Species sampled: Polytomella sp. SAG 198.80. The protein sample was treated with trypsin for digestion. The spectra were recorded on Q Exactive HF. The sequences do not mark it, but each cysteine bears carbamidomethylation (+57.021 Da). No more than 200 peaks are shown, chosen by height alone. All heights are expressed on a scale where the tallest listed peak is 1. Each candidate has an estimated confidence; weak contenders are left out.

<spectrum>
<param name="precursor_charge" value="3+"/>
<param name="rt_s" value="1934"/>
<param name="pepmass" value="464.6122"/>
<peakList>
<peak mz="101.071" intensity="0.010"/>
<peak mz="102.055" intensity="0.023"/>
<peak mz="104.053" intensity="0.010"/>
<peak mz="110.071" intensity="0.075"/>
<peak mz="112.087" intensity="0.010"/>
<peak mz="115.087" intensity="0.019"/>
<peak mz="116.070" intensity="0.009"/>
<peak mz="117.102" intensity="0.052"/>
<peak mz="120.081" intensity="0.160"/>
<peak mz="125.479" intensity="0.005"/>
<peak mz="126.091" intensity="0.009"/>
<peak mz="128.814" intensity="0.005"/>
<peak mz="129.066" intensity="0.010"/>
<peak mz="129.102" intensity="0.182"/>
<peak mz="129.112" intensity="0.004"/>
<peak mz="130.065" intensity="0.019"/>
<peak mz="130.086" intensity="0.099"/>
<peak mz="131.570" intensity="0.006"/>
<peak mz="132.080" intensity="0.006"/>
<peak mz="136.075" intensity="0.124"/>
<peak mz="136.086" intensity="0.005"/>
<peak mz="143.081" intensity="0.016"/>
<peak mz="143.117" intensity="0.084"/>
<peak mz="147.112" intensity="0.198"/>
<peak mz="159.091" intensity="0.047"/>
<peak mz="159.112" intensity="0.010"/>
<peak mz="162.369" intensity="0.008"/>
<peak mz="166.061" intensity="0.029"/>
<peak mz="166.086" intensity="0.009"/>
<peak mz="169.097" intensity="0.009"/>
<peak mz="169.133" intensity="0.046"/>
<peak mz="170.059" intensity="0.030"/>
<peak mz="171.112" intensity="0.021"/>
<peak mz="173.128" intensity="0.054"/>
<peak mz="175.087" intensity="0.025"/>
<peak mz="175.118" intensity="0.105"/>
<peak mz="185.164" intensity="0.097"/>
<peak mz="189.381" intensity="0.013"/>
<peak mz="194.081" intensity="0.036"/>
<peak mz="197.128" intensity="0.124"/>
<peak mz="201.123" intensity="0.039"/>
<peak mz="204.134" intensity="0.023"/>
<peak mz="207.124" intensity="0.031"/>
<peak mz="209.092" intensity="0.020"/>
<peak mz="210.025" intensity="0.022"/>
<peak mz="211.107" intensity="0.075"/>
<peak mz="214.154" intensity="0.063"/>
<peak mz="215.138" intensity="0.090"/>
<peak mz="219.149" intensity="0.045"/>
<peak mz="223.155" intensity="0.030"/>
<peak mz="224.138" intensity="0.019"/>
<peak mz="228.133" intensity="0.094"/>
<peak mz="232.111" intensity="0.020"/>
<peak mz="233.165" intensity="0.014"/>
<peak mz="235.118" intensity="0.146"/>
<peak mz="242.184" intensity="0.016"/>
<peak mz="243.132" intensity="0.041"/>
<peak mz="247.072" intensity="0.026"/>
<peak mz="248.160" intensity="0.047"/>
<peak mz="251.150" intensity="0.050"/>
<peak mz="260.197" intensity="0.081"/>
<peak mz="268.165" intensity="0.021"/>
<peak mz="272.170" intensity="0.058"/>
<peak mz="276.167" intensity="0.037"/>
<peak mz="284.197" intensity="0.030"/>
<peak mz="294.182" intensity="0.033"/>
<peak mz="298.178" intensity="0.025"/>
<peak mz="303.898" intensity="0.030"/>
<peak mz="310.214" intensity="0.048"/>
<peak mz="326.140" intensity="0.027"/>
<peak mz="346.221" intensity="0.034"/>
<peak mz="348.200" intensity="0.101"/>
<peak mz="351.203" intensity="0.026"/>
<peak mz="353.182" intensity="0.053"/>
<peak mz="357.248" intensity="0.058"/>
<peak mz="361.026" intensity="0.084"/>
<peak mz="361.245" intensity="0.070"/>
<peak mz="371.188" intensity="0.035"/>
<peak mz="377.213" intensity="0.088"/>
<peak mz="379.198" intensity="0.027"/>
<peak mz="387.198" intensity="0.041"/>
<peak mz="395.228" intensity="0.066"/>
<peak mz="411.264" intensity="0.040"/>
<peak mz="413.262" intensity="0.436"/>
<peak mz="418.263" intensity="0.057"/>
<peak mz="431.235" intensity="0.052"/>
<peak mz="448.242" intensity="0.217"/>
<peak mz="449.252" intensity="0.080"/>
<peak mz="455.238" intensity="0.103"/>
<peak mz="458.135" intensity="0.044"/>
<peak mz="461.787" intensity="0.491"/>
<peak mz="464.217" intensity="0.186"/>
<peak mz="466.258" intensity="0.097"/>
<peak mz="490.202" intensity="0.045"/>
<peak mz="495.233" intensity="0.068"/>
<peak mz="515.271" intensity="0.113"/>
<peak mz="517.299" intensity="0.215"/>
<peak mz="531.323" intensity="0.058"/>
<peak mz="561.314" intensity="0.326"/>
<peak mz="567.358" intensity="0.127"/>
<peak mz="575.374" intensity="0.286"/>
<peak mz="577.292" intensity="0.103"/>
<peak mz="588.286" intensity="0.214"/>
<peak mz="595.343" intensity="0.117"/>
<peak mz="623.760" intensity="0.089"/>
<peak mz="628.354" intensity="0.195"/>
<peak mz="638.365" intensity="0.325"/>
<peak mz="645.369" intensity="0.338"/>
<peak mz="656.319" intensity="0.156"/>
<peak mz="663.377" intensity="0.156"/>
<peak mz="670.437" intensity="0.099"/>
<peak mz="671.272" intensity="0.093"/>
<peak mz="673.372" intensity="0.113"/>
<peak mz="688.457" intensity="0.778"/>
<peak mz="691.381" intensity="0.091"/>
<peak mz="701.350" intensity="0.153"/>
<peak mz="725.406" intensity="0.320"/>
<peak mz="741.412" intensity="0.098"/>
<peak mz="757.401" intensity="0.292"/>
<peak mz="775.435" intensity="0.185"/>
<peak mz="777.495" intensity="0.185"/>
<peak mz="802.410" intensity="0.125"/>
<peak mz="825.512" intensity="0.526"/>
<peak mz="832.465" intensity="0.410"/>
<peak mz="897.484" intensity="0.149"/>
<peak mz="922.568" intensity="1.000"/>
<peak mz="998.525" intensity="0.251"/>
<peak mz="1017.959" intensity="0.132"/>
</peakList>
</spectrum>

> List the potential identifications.
VQLEPHLTLTLK (prob. 99%)

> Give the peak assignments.
immonium Q	101.071
immonium E	102.055
immonium H	110.071
y1-18	129.102
y1-17	130.086
y1	147.112
b2-17	211.107
b2	228.133
y2-18	242.184
y2	260.197
int. PHL	348.200
int. QLE-18	353.182
y3	361.245
int. QLE	371.188
y7^2+	413.262
int. PHLT	449.252
y8^2+	461.787
y9-18^2+	517.299
y5	575.374
y11-17^2+	638.365
int. PHLTLT	663.377
y6	688.457
y7	825.512
y8	922.568

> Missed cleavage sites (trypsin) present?
None.